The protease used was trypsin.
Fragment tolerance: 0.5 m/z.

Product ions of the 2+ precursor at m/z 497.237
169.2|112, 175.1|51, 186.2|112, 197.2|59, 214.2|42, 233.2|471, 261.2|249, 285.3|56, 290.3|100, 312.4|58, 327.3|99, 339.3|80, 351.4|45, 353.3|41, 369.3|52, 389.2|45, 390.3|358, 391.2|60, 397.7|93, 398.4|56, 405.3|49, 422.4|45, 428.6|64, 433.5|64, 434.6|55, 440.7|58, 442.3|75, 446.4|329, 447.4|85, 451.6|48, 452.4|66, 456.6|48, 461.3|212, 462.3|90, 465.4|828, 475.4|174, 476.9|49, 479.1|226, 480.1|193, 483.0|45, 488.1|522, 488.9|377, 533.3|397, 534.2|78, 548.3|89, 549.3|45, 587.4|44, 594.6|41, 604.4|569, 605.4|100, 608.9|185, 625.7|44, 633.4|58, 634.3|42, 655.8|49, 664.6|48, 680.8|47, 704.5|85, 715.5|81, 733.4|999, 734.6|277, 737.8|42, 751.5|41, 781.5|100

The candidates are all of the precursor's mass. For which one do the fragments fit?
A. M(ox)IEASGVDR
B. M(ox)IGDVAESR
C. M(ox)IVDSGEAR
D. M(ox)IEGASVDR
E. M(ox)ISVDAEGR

A.

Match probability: 99%
Peak annotations: 233.2: a2, 261.2: b2, 290.3: y2, 390.3: b3, 391.2: b3 13C, 446.4: y4, 447.4: y4 13C, 461.3: b4, 462.3: b4 13C, 488.1: precursor-H2O^2+, 533.3: y5, 534.2: y5 13C, 548.3: b5, 604.4: y6, 704.5: b7, 733.4: y7, 734.6: y7 13C